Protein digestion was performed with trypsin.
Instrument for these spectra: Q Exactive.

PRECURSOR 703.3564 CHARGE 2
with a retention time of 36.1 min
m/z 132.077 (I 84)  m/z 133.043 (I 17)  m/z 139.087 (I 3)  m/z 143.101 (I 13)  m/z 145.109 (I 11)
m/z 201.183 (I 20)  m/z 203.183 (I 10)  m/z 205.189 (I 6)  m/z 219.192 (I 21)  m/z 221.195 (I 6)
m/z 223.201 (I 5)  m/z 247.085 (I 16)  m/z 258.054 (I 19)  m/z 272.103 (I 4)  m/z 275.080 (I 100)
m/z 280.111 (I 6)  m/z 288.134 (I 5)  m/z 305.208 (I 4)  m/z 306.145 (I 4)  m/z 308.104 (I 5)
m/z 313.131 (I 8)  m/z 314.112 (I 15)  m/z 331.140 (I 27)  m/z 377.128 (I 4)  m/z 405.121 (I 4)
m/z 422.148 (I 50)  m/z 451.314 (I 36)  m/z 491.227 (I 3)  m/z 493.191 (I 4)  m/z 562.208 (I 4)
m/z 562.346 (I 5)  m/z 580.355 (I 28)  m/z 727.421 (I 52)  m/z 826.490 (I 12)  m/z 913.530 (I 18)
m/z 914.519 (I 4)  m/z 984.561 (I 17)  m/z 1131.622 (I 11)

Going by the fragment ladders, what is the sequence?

The precursor at m/z 703.3564 with charge 2+ has a neutral mass of 1404.698 Da.

y ladder from the C-terminus, baseline water + proton = 19.018:
y1 451.314: +432.296 = K(+304.21)
y2 580.355: +129.041 = E
y3 727.421: +147.066 = F
y4 826.490: +99.069 = V
y5 913.530: +87.040 = S
y6 984.561: +71.031 = A
y7 1131.622: +147.061 = F
From: last y ion; to: whole peptide (MH+); difference: 274.08 = a gap that could be C(+57.02) + N

b series, N-terminal residue first, counted from a proton (1.007):
b2 275.080: +274.073 = a gap that could be C(+57.02) + N
b3 422.148: +147.068 = F
b4 493.191: +71.043 = A

Combined: <gap 274.073>FASVFEK[iTRAQ8plex]. These steps give only the mass of each gap.

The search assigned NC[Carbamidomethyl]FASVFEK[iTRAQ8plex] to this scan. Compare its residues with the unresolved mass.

274.073: NC[Carbamidomethyl], 274.074 by calculation
The peptide's calculated mass is 1404.701 Da.

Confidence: 0.99
Identified fragments: 133.043 [immonium C(cam)], 247.085 [a2], 258.054 [b2-NH3], 275.080 [b2], 280.111 [int C[Carbamidomethyl]F-CO], 288.134 [int FAS-H2O], 305.208 [cleaved tag], 306.145 [int FAS], 308.104 [int C[Carbamidomethyl]F], 405.121 [b3-NH3], 422.148 [b3], 451.314 [y1], 493.191 [b4], 562.208 [b5-H2O], 562.346 [y2-H2O], 580.355 [y2], 727.421 [y3], 826.490 [y4], 913.530 [y5], 984.561 [y6], 1131.622 [y7]